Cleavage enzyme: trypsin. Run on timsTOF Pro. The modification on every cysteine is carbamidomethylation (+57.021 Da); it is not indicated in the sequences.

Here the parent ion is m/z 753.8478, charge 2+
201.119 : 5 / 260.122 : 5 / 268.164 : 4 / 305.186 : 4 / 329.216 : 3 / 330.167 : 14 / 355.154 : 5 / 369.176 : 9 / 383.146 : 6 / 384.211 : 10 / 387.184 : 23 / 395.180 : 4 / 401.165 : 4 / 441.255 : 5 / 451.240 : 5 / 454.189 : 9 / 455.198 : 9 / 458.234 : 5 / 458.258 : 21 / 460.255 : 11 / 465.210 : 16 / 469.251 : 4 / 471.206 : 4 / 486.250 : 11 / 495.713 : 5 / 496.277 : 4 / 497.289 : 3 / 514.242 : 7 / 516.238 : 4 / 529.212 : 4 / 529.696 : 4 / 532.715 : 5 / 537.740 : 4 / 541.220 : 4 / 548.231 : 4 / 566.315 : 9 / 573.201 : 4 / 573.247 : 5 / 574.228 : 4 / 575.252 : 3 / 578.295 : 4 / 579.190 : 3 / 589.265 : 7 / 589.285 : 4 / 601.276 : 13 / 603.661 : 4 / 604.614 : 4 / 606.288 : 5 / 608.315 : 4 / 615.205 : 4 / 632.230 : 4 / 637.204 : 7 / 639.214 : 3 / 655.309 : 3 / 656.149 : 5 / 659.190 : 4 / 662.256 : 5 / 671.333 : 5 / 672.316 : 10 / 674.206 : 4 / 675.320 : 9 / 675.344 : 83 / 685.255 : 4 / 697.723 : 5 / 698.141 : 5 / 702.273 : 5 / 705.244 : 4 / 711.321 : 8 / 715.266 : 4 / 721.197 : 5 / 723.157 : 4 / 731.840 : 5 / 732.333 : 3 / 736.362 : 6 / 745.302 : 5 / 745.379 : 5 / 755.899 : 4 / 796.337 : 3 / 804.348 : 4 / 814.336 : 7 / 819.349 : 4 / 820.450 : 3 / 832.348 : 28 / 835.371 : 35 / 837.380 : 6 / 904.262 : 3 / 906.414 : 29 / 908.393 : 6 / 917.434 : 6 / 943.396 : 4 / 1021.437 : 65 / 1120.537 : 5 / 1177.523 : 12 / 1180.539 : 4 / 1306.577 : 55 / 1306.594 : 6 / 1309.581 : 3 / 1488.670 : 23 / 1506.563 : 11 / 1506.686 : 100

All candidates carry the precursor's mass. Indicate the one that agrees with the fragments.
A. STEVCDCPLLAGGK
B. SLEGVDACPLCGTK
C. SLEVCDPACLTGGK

Choice B, SLEGVDACPLCGTK.

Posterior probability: 0.99
Annotated peaks: 201.119 b2, 305.186 y3, 330.167 b3, 369.176 b4-H2O, 387.184 b4, 401.165 int. EGVD, 458.258 a5, 465.210 y4, 486.250 b5, 578.295 y5, 589.265 y11++, 601.276 b6, 672.316 b7, 675.344 y6, 804.348 a8, 814.336 b8-H2O, 832.348 b8, 835.371 y7, 906.414 y8, 1021.437 y9, 1177.523 y11, 1306.577 y12, 1506.686 precursor